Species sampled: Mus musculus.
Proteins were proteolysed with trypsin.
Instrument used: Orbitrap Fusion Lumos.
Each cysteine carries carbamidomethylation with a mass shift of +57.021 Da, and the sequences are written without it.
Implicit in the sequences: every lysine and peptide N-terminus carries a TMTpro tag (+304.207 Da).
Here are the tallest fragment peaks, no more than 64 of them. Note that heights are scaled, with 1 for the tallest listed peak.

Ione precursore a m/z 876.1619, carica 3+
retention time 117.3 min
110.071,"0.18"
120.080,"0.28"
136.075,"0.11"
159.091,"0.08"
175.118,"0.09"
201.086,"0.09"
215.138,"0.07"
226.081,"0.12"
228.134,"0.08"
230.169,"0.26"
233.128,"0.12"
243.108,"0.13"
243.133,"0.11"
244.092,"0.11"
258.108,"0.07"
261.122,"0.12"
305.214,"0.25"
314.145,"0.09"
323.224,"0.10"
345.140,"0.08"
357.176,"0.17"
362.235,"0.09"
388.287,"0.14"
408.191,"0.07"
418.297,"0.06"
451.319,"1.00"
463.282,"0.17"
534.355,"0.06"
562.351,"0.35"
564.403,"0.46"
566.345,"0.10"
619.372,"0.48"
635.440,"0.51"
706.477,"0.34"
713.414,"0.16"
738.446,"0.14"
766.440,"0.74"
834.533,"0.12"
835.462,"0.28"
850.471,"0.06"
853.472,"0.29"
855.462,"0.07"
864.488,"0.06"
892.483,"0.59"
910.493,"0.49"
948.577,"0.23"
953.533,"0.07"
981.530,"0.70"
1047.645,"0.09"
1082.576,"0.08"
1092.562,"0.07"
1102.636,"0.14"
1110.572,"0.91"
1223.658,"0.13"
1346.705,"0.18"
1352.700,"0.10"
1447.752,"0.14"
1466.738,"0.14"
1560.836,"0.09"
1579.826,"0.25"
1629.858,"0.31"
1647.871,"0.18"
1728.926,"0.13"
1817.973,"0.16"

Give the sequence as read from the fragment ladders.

Precursor m/z 876.1619 at 3+ works out to 2625.464 Da neutral mass.

From the C-terminus, the y series, with water plus one proton (19.018) as its origin:
y1 451.319: +432.301 = K(+304.21)
y2 564.403: +113.084 = L/I
y3 635.440: +71.037 = A
y4 706.477: +71.037 = A
y5 834.533: +128.056 = Q
y6 948.577: +114.044 = N
y7 1047.645: +99.068 = V
From the last y ion to the intact peptide (MH+): 1578.83 = an unresolved gap

The b series is read from the N-terminus and starts from a proton (1.007):
b1 362.235: +361.228 = G with the terminal +304.21
b2 463.282: +101.047 = T
b3 562.351: +99.069 = V
b4 619.372: +57.021 = G
b5 766.440: +147.068 = F
b6 853.472: +87.032 = S
b7 910.493: +57.021 = G
b8 981.530: +71.037 = A
b9 1110.572: +129.042 = E
b10 1223.658: +113.086 = L/I
b11 1352.700: +129.042 = E
b12 1466.738: +114.038 = N
b13 1579.826: +113.088 = L/I

Spectrum assigned to GTVGFSGAELENLVNQAALK (calc. 2625.462 Da). These steps cannot tell L from I.

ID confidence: secure
Fragment annotation: imm(F) at 120.080 | int. AE at 201.086 | int. EL-CO at 215.138 | int. EN-H2O at 226.081 | int. NL at 228.134 | int. NQ at 243.108 | int. EL at 243.133 | int. EN at 244.092 | int. GAE at 258.108 | whole tag at 305.214 | int. NQA at 314.145 | int. SGAE at 345.140 | int. LEN at 357.176 | b1 at 362.235 | y1 at 451.319 | b2 at 463.282 | a3 at 534.355 | b3 at 562.351 | y2 at 564.403 | b4 at 619.372 | y3 at 635.440 | y4 at 706.477 | a5 at 738.446 | b5 at 766.440 | y5 at 834.533 | b6-H2O at 835.462 | y13-NH3++ at 850.471 | b6 at 853.472 | b7-H2O at 892.483 | b7 at 910.493 | y6 at 948.577 | a8 at 953.533 | b8 at 981.530 | y7 at 1047.645 | a9 at 1082.576 | b9-H2O at 1092.562 | b9 at 1110.572 | b10 at 1223.658 | b11 at 1352.700 | b12 at 1466.738 | b13 at 1579.826